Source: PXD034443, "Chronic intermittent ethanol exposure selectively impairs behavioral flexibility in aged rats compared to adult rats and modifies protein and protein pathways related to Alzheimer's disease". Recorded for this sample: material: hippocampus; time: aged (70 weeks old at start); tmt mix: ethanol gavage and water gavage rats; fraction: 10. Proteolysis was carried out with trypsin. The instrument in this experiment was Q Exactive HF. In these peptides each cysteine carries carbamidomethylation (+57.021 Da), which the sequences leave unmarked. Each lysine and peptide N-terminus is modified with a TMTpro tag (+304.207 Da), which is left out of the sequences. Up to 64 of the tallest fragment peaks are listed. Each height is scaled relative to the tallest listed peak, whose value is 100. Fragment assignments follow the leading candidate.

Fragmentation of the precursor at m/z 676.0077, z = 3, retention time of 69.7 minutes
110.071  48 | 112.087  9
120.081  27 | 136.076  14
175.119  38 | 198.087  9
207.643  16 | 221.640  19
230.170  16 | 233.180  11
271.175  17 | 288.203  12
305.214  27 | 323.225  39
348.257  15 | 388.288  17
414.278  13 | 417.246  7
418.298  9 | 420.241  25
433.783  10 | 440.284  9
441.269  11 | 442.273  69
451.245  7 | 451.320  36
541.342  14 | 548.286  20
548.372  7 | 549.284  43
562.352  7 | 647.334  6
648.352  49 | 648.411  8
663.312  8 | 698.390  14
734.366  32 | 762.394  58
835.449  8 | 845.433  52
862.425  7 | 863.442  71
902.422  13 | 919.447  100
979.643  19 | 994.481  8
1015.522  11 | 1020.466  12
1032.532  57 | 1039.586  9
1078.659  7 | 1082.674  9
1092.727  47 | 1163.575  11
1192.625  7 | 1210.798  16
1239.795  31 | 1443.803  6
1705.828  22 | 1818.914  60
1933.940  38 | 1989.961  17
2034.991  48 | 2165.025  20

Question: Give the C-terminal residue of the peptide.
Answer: The residue is arginine (R).

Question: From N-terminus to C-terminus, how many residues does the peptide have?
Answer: Its length is 15 residues.

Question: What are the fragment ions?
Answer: 112.087: imm R-NH3 | 175.119: y1 | 271.175: y2-NH3 | 288.203: y2 | 305.214: whole tag | 417.246: y3 | 420.241: b1 | 549.284: b2 | 647.334: y5 | 648.352: b3 | 734.366: y6 | 762.394: b4 | 835.449: a5 | 845.433: b5-H2O | 862.425: y7 | 863.442: b5 | 902.422: y8-NH3 | 919.447: y8 | 994.481: b6 | 1032.532: y9 | 1163.575: y10

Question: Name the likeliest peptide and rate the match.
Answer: N[Deamidated]EVNTMLGQSTEELR, confident